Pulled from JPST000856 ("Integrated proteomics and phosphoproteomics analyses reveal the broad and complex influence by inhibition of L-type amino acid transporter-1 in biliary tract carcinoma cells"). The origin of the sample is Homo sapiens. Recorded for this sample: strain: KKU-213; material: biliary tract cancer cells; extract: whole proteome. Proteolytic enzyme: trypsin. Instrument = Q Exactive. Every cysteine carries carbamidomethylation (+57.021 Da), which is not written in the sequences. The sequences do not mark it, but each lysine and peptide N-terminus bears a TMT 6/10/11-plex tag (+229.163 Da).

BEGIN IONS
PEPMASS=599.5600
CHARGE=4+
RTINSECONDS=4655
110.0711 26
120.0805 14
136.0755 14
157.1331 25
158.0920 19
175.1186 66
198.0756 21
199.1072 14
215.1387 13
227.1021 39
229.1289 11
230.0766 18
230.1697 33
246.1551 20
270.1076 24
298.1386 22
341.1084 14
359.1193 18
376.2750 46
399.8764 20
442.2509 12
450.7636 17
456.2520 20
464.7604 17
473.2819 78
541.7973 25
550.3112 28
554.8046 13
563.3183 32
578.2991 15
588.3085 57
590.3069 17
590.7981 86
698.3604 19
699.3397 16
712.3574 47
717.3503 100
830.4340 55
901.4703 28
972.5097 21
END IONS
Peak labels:
m/z 175.1186: y1 +R
m/z 246.1551: y2 +A
m/z 473.2819: y4 +NL
m/z 588.3085: y5 +D
m/z 717.3503: y6 +E
m/z 830.4340: y7 +L
m/z 901.4703: y8 +A
m/z 972.5097: y9 +A
m/z 464.7604: b6²⁺
m/z 541.7973: b8²⁺ +PG
m/z 399.8764: b9³⁺ +D
m/z 712.3574: b11²⁺ +PE
m/z 158.0920: y1-NH3
m/z 229.1289: y2-NH3
m/z 456.2520: y4-NH3
m/z 699.3397: y6-H2O
m/z 590.3069: b9-H2O²⁺
m/z 590.7981: b9-NH3²⁺
m/z 199.1072: int. PE-CO
m/z 227.1021: int. PE
m/z 230.0766: int. DN
m/z 270.1076: int. PGD
m/z 298.1386: int. PEA
m/z 341.1084: int. EDN-H2O
m/z 359.1193: int. EDN
m/z 230.1697: intact tag
Ranked matches: {"RREEGAPGDPEAALEDNLAR": "confident, 99%"}
Modified residues: only the fixed ones
Calculated mass: 2394.2091 Da
Precursor error: +0.8 ppm
Matched intensity: 75%
Bonds covered: 11 of 19
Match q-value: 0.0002
Source protein: Mannosyl-oligosaccharide 1,2-alpha-mannosidase IA (MAN1A1, P33908)
Residues: 104-123
Taxon: Homo sapiens
Observed mass: 2394.211 Da
Order taken from the database: R1-A6, P7-G8, P10-E11, N17-L18